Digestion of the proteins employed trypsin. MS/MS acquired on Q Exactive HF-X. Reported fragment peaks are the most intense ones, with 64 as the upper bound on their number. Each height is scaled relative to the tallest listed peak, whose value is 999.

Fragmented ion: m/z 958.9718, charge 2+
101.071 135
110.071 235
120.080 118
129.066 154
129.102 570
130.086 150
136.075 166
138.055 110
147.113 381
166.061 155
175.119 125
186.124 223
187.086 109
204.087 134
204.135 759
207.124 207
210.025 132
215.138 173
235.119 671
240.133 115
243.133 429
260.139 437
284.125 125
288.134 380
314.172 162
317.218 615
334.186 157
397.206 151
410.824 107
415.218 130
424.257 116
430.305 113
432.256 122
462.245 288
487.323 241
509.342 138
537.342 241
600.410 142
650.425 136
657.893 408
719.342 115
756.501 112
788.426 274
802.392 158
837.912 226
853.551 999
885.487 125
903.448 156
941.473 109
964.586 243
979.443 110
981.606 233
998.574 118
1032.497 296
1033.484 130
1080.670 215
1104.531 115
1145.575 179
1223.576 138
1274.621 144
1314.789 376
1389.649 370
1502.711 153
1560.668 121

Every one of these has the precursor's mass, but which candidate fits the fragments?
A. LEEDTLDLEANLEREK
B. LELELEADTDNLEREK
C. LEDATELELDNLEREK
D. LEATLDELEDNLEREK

Answer: D
b and y ions with a match: 5 for A, 6 for B, 7 for C and 13 for D.

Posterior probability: 99%
Marked peaks:
y1-H2O: 129.102
y1-NH3: 130.086
y1: 147.113
a2: 215.138
b2: 243.133
b3: 314.172
b4-H2O: 397.206
b4: 415.218
y3: 432.256
y6: 788.426
y13²⁺: 802.392
y14²⁺: 837.912
y7: 903.448
y8: 1032.497
y9: 1145.575
y10: 1274.621
y11: 1389.649